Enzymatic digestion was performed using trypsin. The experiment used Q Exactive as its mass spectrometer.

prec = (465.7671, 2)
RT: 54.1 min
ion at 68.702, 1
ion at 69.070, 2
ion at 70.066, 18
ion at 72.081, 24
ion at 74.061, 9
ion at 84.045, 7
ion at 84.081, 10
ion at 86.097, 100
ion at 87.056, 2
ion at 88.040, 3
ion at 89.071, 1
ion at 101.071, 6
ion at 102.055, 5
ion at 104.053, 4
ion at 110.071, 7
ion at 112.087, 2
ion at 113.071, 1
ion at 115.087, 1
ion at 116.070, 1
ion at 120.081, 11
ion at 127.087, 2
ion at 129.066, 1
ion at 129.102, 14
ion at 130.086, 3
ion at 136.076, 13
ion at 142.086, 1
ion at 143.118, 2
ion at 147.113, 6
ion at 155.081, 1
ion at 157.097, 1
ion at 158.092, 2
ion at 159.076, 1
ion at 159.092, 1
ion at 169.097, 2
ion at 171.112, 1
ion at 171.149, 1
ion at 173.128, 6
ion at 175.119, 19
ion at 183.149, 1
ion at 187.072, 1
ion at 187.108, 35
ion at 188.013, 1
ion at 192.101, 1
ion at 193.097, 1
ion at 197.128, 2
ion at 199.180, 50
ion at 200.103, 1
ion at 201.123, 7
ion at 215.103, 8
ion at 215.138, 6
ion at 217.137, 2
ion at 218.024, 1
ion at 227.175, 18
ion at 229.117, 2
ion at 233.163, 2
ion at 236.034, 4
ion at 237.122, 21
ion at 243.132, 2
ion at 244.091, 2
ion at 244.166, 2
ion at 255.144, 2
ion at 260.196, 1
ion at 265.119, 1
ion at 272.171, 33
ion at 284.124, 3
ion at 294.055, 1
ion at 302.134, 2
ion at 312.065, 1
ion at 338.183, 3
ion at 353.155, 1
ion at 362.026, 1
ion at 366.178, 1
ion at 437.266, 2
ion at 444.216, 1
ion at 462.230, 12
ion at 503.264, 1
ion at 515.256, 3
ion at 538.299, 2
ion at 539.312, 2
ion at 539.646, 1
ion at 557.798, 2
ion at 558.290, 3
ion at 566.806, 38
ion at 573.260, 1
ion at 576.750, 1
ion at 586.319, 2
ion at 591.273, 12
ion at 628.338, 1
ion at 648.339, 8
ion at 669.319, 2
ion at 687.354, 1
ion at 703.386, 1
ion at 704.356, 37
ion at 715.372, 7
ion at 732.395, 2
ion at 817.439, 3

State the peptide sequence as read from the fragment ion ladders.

The precursor appears at m/z 465.7671 with charge 2+; its neutral mass is 929.520 Da.

y series (read from the C-terminus; start 19.018, water plus a proton):
y1 175.119: +156.101 = R
y? 462.230: +287.111 = maybe T + W; order not shown
y? 591.273: +129.043 = E
y? 704.356: +113.083 = L/I
y? 817.439: +113.083 = L/I
Subtract the last y ion from the whole peptide (MH+): 113.09 = L/I

That gives LLLE[287.111 Da]R; these steps do not settle the rest. Each L may be isoleucine.

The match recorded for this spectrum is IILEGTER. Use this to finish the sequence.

- GTE: calculated 287.112, observed 287.111
The whole peptide comes to 929.518 Da, against 929.520 measured.

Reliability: high, 95%
Annotation:
m/z 86.097: Imm-L/I
m/z 199.180: a2
m/z 704.356: y6
m/z 175.119: y1
m/z 227.175: b2
m/z 591.273: y5
m/z 462.230: y4
m/z 74.061: Imm-T
m/z 84.045: Imm-E-H2O
m/z 102.055: Imm-E
m/z 817.439: y7
m/z 112.087: Imm-R-NH3
m/z 158.092: y1-NH3
m/z 573.260: y5-H2O
m/z 444.216: y4-H2O